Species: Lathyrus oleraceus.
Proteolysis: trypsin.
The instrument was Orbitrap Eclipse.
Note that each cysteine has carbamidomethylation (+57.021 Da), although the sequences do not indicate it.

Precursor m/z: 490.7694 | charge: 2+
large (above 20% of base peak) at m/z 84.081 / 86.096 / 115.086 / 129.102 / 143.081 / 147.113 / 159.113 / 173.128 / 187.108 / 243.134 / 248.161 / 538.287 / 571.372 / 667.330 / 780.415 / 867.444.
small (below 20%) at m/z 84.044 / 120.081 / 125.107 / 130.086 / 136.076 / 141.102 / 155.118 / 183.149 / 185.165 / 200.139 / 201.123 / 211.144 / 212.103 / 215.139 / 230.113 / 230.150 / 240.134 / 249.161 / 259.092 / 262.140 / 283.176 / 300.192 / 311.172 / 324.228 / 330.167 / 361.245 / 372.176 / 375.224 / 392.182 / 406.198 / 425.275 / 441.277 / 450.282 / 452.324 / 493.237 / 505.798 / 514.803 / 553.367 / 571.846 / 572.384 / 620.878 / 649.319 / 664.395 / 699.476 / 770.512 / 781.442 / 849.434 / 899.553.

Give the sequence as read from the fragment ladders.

Taking the precursor at m/z 490.7694 with its charge of 2+, we get a neutral mass of 979.524 Da.

The y ladder begins at 19.018 (water plus a proton) and is read from the C-terminus:
y1 147.113: +128.095 = K
y2 262.140: +115.027 = D
y3 375.224: +113.084 = L/I
y4 538.287: +163.063 = Y
y5 667.330: +129.043 = perhaps E
y6 780.415: +113.085 = L/I
y7 867.444: +87.029 = S
The whole peptide (MH+) lies 113.09 above the last y ion, matching L/I

What the steps support is LSL[129.043]YLDK; they leave the rest open. Mass does not tell L from I, so L stands for either.

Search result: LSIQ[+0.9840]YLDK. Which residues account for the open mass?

Gap 129.043 -> Q[+0.9840] (129.043)
The whole peptide comes to 979.523 Da, against 979.524 measured.

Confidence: 0.99
Peaks accounted for:
mz,ion
84.081,immonium K-NH3
86.096,immonium L/I
129.102,y1-H2O
130.086,y1-NH3
136.076,immonium Y
147.113,y1
173.128,a2
201.123,b2
262.140,y2
330.167,SIQ[+0.9840] internal
375.224,y3
392.182,YLD internal
406.198,IQ[+0.9840]Y internal
538.287,y4
649.319,y5-H2O
667.330,y5
780.415,y6
849.434,y7-H2O
867.444,y7